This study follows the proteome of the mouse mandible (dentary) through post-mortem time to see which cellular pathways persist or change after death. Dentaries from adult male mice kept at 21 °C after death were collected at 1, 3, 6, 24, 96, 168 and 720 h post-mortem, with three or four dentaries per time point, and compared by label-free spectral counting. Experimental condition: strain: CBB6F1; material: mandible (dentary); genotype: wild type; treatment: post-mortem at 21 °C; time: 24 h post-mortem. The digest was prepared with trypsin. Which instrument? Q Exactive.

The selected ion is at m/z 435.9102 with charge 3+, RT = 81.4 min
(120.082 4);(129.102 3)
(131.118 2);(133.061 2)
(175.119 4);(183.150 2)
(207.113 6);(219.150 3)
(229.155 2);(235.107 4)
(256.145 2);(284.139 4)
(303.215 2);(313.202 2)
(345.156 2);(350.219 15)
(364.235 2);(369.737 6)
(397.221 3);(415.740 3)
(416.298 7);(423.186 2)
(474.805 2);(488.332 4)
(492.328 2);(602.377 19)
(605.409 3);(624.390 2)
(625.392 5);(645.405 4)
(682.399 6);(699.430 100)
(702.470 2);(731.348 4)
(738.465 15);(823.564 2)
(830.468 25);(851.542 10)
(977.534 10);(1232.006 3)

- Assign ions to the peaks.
  y5 699.430, y6 830.468, y4 602.377, y5++ 350.219, y7 977.534, y3 416.298, SF-CO internal 207.113, y5-NH3 682.399, y1 175.119, F immonium 120.082, SF internal 235.107, PW internal 284.139, y6++ 415.740, PWI internal 397.221, y2 303.215, PW-CO internal 256.145

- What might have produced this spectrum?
  * IQSFMPWIKR, probability 0.99

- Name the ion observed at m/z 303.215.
  That's y2 at m/z 303.215, in other words the last 2 residues (KR), charge 1+.

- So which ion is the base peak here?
  It is y5 at m/z 699.430: the last 5 residues (PWIKR), charge 1+.

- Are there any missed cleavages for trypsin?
  Missed sites: 1, after K9.